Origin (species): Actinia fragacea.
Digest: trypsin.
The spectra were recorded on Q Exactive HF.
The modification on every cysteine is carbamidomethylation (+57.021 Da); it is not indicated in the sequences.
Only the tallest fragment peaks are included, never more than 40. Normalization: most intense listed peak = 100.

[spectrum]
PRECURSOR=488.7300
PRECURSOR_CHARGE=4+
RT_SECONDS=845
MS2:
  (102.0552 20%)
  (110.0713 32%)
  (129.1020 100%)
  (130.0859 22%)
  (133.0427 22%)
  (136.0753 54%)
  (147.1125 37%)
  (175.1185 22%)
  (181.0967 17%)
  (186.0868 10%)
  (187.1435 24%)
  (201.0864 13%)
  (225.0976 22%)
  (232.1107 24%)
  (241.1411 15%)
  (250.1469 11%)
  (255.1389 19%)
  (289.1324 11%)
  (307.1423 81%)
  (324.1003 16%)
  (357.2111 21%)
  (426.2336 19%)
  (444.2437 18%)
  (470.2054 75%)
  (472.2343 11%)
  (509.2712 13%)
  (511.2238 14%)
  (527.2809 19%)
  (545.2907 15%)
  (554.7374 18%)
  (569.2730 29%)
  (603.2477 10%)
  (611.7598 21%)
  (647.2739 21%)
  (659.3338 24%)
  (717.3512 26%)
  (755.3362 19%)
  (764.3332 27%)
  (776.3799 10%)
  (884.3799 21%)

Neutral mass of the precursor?
Take the m/z, subtract 1.00728, multiply what remains by 4, and you get 1950.891 Da.

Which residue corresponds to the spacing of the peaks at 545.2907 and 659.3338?
For a gap of 114.0431, the match is asparagine (N), with residue mass 114.0429.

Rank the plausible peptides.
KLDSTNANSHEGEVYCK
Confidence in the match: 90%
Also possible: none

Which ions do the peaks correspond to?
102.06 = immonium E; 110.07 = immonium H; 129.10 = y1-H2O; 130.09 = y1-NH3; 133.04 = immonium C(cam); 136.08 = immonium Y; 147.11 = y1; 186.09 = int NA; 225.10 = int SH; 289.13 = y2-H2O; 307.14 = y2; 324.10 = int YC; 357.21 = b3; 426.23 = b4-H2O; 444.24 = b4; 470.21 = y3; 511.22 = y8²⁺; 527.28 = b5-H2O; 545.29 = b5; 554.74 = y9²⁺; 569.27 = y4; 603.25 = y10-NH3²⁺; 611.76 = y10²⁺; 647.27 = y11²⁺; 659.33 = b6; 755.34 = y6; 884.38 = y7

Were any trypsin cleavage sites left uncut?
1 skipped, after K1.